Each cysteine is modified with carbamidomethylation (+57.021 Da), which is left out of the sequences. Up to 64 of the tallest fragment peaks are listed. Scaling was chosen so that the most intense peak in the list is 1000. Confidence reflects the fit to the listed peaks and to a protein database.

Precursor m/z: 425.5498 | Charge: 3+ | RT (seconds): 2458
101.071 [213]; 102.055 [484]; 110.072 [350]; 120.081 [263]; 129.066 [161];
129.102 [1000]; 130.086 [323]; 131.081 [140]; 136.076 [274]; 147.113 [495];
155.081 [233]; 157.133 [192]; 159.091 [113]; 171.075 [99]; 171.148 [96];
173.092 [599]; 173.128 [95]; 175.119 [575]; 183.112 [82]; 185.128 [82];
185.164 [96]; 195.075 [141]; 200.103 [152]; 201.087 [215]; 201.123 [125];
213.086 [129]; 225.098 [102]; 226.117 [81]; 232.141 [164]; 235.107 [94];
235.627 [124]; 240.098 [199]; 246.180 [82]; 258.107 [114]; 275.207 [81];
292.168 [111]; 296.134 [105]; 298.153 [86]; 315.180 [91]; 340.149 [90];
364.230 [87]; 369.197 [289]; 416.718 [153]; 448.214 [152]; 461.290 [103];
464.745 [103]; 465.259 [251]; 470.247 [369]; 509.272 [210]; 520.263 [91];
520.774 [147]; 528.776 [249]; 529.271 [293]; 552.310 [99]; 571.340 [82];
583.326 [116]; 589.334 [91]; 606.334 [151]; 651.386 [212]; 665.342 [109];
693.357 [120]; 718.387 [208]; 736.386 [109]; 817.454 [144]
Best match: AEQEVEQWKK
Assignment confidence: near certain
Calculated mass: 1273.6303 Da
Matched intensity: 38%
Bonds covered: 6 of 9
Protein's organism: Mus musculus
Neutral mass: 1273.628 Da
Stretches of unproven order: A1-E2, Q3-E4, E6-Q7
Marked peaks: [(101.071, "imm Q"), (102.055, "imm E"), (129.102, "y1-H2O"), (130.086, "y1-NH3"), (147.113, "y1"), (159.091, "imm W"), (173.092, "a2"), (201.087, "b2"), (275.207, "y2"), (461.290, "y3"), (464.745, "y7-H2O^2"), (528.776, "y8-H2O^2"), (529.271, "y8-NH3^2"), (718.387, "y5"), (817.454, "y6")]

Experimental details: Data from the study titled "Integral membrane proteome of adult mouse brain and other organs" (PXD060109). The material is from Mus musculus. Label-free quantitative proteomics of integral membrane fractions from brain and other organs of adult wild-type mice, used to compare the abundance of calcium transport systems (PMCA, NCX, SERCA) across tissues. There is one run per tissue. Recorded for this sample: genotype: wild type; material: spleen; extract: integral membrane fraction (carbonate-extracted); time: adult. The protease used was trypsin.